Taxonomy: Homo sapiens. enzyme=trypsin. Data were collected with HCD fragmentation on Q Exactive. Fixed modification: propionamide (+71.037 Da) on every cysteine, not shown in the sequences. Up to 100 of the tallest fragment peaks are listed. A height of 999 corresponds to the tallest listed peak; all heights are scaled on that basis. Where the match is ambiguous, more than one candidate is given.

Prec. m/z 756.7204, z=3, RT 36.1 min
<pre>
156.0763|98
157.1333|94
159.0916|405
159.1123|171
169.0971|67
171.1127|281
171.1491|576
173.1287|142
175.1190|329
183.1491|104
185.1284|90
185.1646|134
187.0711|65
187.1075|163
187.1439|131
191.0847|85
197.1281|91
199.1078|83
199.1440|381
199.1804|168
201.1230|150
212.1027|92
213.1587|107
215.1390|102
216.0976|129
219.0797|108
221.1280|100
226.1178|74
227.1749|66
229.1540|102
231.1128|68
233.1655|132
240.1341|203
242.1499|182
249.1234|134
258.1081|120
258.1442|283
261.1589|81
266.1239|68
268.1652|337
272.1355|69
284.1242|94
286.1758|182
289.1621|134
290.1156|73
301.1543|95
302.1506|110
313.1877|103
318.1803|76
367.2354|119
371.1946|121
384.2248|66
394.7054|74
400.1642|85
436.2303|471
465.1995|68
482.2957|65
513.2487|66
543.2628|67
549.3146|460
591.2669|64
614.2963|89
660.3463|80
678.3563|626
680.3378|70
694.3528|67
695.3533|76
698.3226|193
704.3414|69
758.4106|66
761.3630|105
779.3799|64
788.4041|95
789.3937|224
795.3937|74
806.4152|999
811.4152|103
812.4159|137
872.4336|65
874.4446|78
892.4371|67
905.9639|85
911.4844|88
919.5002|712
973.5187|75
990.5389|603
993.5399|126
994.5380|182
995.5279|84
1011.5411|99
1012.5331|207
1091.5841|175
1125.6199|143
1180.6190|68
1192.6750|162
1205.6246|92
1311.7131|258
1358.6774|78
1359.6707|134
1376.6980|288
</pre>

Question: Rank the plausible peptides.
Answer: {"GLSMAATFIGNNTAIQEIFNR": "99%"}

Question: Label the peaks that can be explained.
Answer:
  175.12 y_1
  289.16 y_2
  436.23 y_3
  549.31 y_4
  678.36 y_5
  806.42 y_6
  919.50 y_7
  990.54 y_8
  1091.58 y_9
  1205.62 y_10
  1376.70 y_12
  171.11 b_2
  258.14 b_3
  779.38 b_8
  272.14 y_2-NH3
  788.40 y_6-H2O
  789.39 y_6-NH3
  394.71 y_6-H2O^2
  973.52 y_8-NH3
  1358.68 y_12-H2O
  1359.67 y_12-NH3
  680.34 y_12-NH3^2
  240.13 b_3-H2O
  513.25 b_6-H2O
  614.30 b_7-H2O
  761.36 b_8-H2O
  874.44 b_9-H2O
  157.13 int. AI-CO
  173.13 int. LS-CO
  185.13 int. AI
  191.08 int. SM-CO
  201.12 int. LS
  216.10 int. NT
  219.08 int. SM
  221.13 int. TF-CO
  231.11 int. TF-H2O
  233.17 int. FI-CO
  242.15 int. IQ
  249.12 int. TF
  258.11 int. QE
  261.16 int. FI
  268.17 int. TAI-H2O
  286.18 int. TAI
  290.12 int. SMA
  313.19 int. AIQ
  318.18 int. FIG
  371.19 int. IQE

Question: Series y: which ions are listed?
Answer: y1, y2, y3, y4, y5, y6, y7, y8, y9, y10 and y12.

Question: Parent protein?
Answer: Tubulin beta-1 chain (TUBB1, Q9H4B7), residues 360 to 380.